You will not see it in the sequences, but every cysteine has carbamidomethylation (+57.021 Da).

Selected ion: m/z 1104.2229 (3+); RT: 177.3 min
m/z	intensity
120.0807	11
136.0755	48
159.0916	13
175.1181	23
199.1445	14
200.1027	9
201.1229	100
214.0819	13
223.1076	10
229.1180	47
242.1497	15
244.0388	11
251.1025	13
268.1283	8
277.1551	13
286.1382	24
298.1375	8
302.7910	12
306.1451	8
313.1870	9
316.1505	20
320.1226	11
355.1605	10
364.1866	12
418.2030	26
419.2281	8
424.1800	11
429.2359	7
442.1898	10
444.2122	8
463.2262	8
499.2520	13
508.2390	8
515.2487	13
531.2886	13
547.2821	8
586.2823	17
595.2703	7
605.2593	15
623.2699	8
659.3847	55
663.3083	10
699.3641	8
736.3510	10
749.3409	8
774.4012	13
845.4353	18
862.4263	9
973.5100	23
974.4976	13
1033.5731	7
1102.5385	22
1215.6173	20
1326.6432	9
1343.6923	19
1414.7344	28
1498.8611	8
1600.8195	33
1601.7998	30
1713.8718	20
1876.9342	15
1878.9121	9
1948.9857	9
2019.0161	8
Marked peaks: 175.1181 y1 | 418.2030 y3 | 531.2886 y4 | 659.3847 y5 | 774.4012 y6 | 845.4353 y7 | 973.5100 y8 | 1102.5385 y9 | 1215.6173 y10 | 1343.6923 y11 | 1414.7344 y12 | 1600.8195 y13 | 1713.8718 y14 | 1876.9342 y15 | 974.4976 y16(2+) | 2019.0161 y17 | 229.1180 b2 | 286.1382 b3 | 623.2699 b6 | 736.3510 b7 | 1326.6432 y11-NH3 | 699.3641 y12-NH3(2+) | 268.1283 b3-H2O | 355.1605 b4-H2O | 442.1898 b5-H2O | 605.2593 b6-H2O | 1878.9121 b17-H2O | 201.1229 a2 | 595.2703 a6 | 200.1027 int. QA | 223.1076 int. SY-CO | 242.1497 int. LQ | 251.1025 int. SY | 277.1551 int. YL | 298.1375 int. LSD-H2O | 306.1451 int. AAY | 313.1870 int. LQA | 316.1505 int. LSD | 364.1866 int. SYL | 419.2281 int. AAYL | 429.2359 int. LLSD | 499.2520 int. QLEQ | 136.0755 immonium Y | 159.0916 immonium W
Likeliest peptide: DIGSSYLLSDLQAAYLWAQLEQADKINER
P(correct): 99%
Modified residues: none
Intensity explained: 78%
Cleavages seen: 20 of 28
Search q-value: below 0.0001
Source protein: dTDP-4-amino-4,6-dideoxygalactose transaminase (rffA, B4F1W4)
Location: 228-256
Species: Proteus mirabilis
Neutral mass: 3309.647 Da

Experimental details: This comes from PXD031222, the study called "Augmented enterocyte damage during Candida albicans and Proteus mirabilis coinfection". Species in the dataset: Candida albicans and Proteus mirabilis HI4320. The sample: strain: HI4320; medium: KBM cell culture medium; treatment: none (unconditioned medium); time: 5 h. The protease used was trypsin. The data come from Q Exactive HF.